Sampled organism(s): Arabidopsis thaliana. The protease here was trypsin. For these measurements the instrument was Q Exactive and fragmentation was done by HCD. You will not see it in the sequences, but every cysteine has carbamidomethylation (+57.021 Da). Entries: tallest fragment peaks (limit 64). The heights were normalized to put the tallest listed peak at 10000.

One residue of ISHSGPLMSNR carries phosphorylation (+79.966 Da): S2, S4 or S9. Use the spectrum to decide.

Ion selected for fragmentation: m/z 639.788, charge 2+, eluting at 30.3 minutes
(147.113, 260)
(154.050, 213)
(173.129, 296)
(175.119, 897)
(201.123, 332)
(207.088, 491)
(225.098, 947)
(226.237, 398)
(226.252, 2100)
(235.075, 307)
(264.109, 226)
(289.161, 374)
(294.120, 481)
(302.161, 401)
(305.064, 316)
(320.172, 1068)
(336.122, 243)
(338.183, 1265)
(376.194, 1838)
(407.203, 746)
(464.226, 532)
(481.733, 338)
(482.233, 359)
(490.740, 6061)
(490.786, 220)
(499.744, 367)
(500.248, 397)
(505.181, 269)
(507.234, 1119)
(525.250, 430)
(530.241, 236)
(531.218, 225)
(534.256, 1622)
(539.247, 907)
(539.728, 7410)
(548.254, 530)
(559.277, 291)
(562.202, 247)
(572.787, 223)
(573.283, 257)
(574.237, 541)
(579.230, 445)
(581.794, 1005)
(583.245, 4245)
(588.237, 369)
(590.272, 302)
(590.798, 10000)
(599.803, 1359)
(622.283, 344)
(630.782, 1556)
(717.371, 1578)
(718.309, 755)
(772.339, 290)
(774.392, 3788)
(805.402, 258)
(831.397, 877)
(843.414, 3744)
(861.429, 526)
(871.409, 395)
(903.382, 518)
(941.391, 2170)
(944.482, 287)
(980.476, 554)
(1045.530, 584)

Looking at b3 at 338.183, y9++ at 539.728 and y8 at 941.391, the match is with S4, not with S2. On the basis of y3 at 376.194, y6 at 717.371 and y7 at 774.392, the site that fits is S4, not S9. It sits on S4: ISHS(+79.97)GPLMSNR.

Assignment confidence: 99%
What each peak is:
- y1, 175.12
- y2, 289.16
- y3, 376.19
- y4, 507.23
- y6, 717.37
- y7, 774.39
- y8, 941.39
- y9++, 539.73
- y10++, 583.25
- b2, 201.12
- b3, 338.18
- b4, 505.18
- b5, 562.20
- b7, 772.34
- b8, 903.38
- y8-H3PO4, 843.41
- y9-H3PO4, 980.48
- y9-H3PO4++, 490.74
- y9-NH3++, 531.22
- y10-H3PO4++, 534.26
- y10-H2O++, 574.24
- b3-H2O, 320.17
- b4-H3PO4, 407.20
- b5-H3PO4, 464.23
- b8-H3PO4, 805.40
- a2, 173.13
- precursor-H3PO4++, 590.80
- precursor-H2O++, 630.78
- internal SH-H2O, 207.09
- internal SH, 225.10
- internal HS(+79.97), 305.06